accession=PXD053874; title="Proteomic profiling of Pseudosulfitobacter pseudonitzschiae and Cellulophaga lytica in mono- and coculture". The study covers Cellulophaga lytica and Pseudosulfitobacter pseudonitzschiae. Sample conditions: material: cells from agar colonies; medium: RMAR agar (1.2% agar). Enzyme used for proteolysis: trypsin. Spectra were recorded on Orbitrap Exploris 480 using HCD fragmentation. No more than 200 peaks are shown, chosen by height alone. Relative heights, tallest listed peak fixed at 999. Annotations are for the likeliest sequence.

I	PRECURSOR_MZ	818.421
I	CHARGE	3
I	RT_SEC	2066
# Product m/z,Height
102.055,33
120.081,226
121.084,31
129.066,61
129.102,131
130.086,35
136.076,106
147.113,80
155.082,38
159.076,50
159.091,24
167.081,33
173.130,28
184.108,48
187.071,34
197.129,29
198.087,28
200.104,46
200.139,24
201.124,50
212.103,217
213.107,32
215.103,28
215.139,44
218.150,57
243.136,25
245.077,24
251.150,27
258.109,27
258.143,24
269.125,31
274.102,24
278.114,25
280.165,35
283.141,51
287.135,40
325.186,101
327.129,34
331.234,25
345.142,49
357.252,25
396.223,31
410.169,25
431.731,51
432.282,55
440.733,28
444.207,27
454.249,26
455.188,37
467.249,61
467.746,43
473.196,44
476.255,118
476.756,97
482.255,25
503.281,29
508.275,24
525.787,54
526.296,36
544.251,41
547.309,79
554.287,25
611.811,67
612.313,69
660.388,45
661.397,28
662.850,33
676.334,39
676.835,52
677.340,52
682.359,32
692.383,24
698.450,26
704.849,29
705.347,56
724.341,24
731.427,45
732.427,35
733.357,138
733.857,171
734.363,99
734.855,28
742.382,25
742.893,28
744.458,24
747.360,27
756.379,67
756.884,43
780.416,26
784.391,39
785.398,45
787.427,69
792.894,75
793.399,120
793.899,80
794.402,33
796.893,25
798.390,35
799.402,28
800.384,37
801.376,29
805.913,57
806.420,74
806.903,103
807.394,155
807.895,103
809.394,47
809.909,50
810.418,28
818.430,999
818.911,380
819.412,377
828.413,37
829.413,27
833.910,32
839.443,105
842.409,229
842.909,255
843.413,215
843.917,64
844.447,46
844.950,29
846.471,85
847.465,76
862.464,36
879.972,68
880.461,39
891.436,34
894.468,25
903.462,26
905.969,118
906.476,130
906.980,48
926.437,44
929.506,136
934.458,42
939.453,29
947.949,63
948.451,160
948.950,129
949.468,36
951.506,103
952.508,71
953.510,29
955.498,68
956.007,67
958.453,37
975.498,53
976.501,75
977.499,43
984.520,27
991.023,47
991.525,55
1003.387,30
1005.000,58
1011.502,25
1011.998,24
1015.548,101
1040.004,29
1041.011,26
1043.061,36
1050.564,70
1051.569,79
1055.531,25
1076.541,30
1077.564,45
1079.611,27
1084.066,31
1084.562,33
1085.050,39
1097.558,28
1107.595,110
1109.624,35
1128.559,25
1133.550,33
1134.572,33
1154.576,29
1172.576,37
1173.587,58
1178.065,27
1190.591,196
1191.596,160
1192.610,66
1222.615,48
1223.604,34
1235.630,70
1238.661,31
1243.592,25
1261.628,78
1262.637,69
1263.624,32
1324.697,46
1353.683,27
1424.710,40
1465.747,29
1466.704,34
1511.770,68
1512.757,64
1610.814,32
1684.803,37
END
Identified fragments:
102.055: imm. E
129.066: b2+
129.102: y1-H2O+
130.086: y1-NH3+
136.076: imm. Y
147.113: y1+
200.104: b3+
243.136: y4-H2O++
258.143: y2-NH3+
269.125: b4-H2O+
287.135: b4+
455.188: b6-H2O+
473.196: b6+
503.281: y4+
744.458: y6+
756.379: y13++
756.884: y13++ M+1
805.913: y14++
806.420: y14++ M+1
862.464: y15++
905.969: y16++
906.476: y16++ M+1
906.980: y16++ M+2
955.498: y17++
956.007: y17++ M+1
991.023: y18++
991.525: y18++ M+1
1011.502: b12-H2O+
1055.531: y19++
1084.066: y20++
1084.562: y20++ M+1
1109.624: y9+
1154.576: y22-NH3++
1238.661: y10+
1353.683: y11+
1424.710: y12+
1511.770: y13+
1610.814: y14+
Peptide call: AGASGEAVSLVSADETTYLKDIQK [90%]
Chemical formula: C105H173N27O40
Theoretical neutral mass: 2452.2333 Da
Intensity explained: 15%
Bonds covered: 17 of 23
Source protein: DEAD-box ATP-dependent RNA helicase RhpA (Celly_0063, F0RFF6)
Organism: Cellulophaga lytica